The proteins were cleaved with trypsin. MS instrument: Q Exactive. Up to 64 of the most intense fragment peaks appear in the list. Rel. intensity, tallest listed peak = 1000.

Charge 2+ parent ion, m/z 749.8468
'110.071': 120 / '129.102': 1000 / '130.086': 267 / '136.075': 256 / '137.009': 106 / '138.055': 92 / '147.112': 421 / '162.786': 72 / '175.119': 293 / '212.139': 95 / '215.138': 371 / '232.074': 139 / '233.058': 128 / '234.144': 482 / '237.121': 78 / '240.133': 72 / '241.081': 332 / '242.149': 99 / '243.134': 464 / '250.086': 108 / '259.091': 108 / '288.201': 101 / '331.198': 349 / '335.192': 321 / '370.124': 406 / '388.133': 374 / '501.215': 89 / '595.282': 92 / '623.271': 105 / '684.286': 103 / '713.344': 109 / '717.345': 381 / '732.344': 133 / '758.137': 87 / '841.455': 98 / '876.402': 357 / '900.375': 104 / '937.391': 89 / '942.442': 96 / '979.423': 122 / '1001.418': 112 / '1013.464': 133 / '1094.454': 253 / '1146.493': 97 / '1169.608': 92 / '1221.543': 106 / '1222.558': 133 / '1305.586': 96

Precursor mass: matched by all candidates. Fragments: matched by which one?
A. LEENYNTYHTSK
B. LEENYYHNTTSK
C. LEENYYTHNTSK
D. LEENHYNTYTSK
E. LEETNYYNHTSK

D, sequence LEENHYNTYTSK. Series b and y, matched ions: 5 for A, 5 for B, 5 for C, 11 for D and 4 for E.

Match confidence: almost certain, 99%
Peak labels: 129.102 y1-H2O, 234.144 y2, 243.134 b2, 147.112 y1, 215.138 a2, 876.402 y7, 241.081 internal EE-H2O, 335.192 y3, 130.086 y1-NH3, 136.075 imm. Y, 1013.464 y8, 110.071 imm. H, 1001.418 b8, 713.344 y6, 259.091 internal EE, 623.271 b5, 900.375 b7, 684.286 y11-H2O++, 1146.493 b9-H2O, 595.282 a5, 501.215 b8++